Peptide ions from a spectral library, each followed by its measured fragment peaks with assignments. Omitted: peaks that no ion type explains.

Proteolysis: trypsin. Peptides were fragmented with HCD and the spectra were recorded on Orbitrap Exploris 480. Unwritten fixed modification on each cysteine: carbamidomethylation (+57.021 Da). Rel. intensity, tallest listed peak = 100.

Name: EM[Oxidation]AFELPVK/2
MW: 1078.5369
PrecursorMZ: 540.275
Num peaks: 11
102.055 17 a(1)
120.081 58 imm F
129.102 26 y(1)-H2O
147.113 40 y(1)
259.074 77 b(2)-H2O
330.111 46 b(3)-H2O
343.235 82 y(3)
456.317 30 y(4)
585.361 38 y(5)
732.429 48 y(6)
803.467 100 y(7)
Match probability: 99%

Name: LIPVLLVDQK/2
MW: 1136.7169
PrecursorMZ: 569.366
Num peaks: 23
129.102 14 y(1)-H2O
147.113 12 y(1)
169.133 71 internal PV-CO
183.149 10 internal IP-CO
197.128 58 internal PV
198.129 4 internal PV 13C
199.180 92 a(2)
211.144 7 internal IP
227.175 26 b(2)
257.160 10 y(2)-H2O
258.144 15 y(2)-NH3
275.171 26 y(2)
310.212 25 internal IPV
390.198 12 y(3)
423.297 16 b(4)
456.282 66 y(8)^2+
489.267 18 y(4)
522.364 8 internal PVLLV
602.350 32 y(5)
637.393 21 internal PVLLVD
715.435 93 y(6)
814.503 21 y(7)
911.555 100 y(8)
Match probability: 99%